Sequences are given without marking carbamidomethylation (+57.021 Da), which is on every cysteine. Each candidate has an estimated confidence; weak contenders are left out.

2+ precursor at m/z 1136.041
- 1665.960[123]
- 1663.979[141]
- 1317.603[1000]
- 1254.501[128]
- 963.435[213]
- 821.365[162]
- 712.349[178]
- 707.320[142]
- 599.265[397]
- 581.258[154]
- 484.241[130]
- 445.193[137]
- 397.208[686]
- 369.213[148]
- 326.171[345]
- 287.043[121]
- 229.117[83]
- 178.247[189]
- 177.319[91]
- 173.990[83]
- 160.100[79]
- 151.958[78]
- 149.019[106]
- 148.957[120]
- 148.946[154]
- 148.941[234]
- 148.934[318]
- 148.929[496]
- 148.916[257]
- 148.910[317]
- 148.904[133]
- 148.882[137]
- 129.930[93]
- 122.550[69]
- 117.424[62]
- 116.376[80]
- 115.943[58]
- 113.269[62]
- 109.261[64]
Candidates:
- [-17.0265]-QTLASDIEIPAWAANSQSEEK (prob. 90%)
Molecular formula: C98H151N25O37; Share of listed intensity explained: 50%; Backbone bonds with an ion: 9 of 20; Observed mass: 2270.067 Da; Order not fixed by the main ion series: Q1-L3, E8-I9, P10-W12, S16-K21
Fragment ions:
ion	m/z
internal-DI	229.117
b3	326.171
a4	369.213
b4	397.208
internal-SDIE	445.193
b5	484.241
b6-H2O	581.258
b6	599.265
y6	707.320
b7	712.349
y7	821.365
y9	963.435
y12	1317.603

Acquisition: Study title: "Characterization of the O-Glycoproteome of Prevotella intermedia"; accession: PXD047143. The sample material stems from Prevotella intermedia ATCC 25611 = DSM 20706. Recorded for this sample: strain: ATCC 25611. Cleavage enzyme: trypsin. Tandem mass spectra were obtained on Orbitrap Fusion Lumos.